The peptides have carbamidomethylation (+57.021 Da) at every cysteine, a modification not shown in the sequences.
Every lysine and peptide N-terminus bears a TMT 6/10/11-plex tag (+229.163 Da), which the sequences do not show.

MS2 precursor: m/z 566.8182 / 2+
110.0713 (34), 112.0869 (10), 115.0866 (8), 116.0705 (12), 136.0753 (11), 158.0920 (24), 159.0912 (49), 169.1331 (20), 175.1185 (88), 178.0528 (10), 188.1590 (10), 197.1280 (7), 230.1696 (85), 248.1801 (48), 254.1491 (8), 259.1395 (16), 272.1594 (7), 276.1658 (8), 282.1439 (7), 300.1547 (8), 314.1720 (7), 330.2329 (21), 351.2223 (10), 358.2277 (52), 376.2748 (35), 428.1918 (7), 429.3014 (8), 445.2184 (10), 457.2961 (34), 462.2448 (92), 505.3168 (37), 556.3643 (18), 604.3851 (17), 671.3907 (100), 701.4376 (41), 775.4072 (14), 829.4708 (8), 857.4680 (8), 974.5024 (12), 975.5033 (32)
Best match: QVVDWTR
Confidence in the match: confident, 99%
Modifications: only the fixed ones; Calculated monoisotopic mass: 1131.6239 Da; Error: -1.9 ppm; Bonds covered: 6 of 6; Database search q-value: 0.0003; Protein: Connector enhancer of kinase suppressor of ras 3 (Cnksr3, Q8BMA3); Species: Mus musculus; Precursor neutral mass: 1131.622 Da
What each peak is: 112.0869 (imm R-17), 158.0920 (y1-17), 159.0912 (imm W), 175.1185 (y1), 230.1696 (tag ion), 259.1395 (y2-17), 276.1658 (y2), 314.1720 (int(VVD)), 330.2329 (a1), 358.2277 (b1), 429.3014 (a2), 445.2184 (y3-17), 457.2961 (b2), 462.2448 (y3), 556.3643 (b3), 671.3907 (b4), 775.4072 (y6), 829.4708 (a5), 857.4680 (b5)

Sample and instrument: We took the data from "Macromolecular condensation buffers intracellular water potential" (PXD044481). Species of origin: Mus musculus. Experimental condition: material: primary lung fibroblasts; tmt channels: control, hypoosmotic, hyperosmotic, low temperature, high temperature (duplicates) mixed in one run. The protein sample was treated with trypsin for digestion. Instrument = Q Exactive; fragmentation = HCD.